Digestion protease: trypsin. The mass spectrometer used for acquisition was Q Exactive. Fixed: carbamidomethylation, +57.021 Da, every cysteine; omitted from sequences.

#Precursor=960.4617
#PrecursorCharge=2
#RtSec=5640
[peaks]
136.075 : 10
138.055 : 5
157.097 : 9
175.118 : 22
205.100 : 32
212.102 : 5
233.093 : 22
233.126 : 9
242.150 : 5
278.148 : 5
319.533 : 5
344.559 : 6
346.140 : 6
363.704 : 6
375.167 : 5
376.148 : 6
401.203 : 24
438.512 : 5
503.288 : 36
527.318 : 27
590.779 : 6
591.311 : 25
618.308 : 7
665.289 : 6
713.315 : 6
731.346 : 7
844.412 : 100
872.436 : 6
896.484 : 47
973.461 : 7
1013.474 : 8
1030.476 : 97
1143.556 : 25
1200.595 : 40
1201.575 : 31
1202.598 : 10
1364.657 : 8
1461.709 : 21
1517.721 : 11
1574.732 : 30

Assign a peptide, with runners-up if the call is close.
TMIGGPYGLGEPEDQSLR (99%)

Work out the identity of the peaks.
- y1, 175.118
- y4, 503.288
- y7, 844.412
- y8, 973.461
- y9, 1030.476
- y10, 1143.556
- y11, 1200.595
- y14, 1517.721
- y15, 1574.732
- b2, 233.093
- b9-H2O, 872.436
- a2, 205.100
- internal GGP, 212.102
- internal GGPY, 375.167
- imm. Y, 136.075

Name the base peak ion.
m/z 844.412 is due to y7, that is, the last 7 residues (PEDQSLR), charge 1+.

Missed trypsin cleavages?
No, none.

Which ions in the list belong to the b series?
b2.